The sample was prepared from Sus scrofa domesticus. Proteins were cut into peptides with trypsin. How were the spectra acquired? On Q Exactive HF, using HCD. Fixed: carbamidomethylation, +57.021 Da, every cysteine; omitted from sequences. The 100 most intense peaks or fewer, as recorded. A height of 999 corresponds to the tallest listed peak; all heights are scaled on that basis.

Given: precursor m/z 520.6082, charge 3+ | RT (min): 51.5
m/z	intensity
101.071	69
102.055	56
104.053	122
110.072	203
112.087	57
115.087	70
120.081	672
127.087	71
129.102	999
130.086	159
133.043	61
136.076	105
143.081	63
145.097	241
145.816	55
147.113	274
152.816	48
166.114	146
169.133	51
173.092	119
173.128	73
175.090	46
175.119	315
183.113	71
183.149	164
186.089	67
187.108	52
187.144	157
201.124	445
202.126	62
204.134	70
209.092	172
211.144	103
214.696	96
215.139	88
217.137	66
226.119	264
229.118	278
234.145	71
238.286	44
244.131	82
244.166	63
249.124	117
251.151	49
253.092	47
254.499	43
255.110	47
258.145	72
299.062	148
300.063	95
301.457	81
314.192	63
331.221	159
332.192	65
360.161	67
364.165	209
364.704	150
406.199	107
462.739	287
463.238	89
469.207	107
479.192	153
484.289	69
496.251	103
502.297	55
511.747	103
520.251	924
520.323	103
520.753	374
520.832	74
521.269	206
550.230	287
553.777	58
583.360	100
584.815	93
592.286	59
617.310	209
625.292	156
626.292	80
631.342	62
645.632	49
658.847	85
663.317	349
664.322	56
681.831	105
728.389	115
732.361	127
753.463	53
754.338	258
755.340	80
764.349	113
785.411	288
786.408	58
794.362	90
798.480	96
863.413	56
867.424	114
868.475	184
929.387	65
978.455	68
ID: DKPLKDVTIADCGK
Assignment confidence: 0.99
Chemical formula: C66H114N18O23S
Theoretical neutral mass: 1558.8025 Da
Explained intensity: 24%
Cleavages seen: 10 of 13
Taxon: Sus scrofa
Fragment matches:
| m/z | ion |
|---|---|
| 147.113 | y1 |
| 204.134 | y2 |
| 364.165 | y3 |
| 479.192 | y4 |
| 550.230 | y5 |
| 663.317 | y6 |
| 764.349 | y7 |
| 978.455 | y9 |
| 553.777 | y10^2 |
| 658.847 | y12^2 |
| 244.131 | b2 |
| 129.102 | y1-H2O |
| 130.086 | y1-NH3 |
| 187.108 | y2-NH3 |
| 226.119 | b2-H2O |
| 133.043 | imm. C(cam) |
| 664.322 | y6 13C |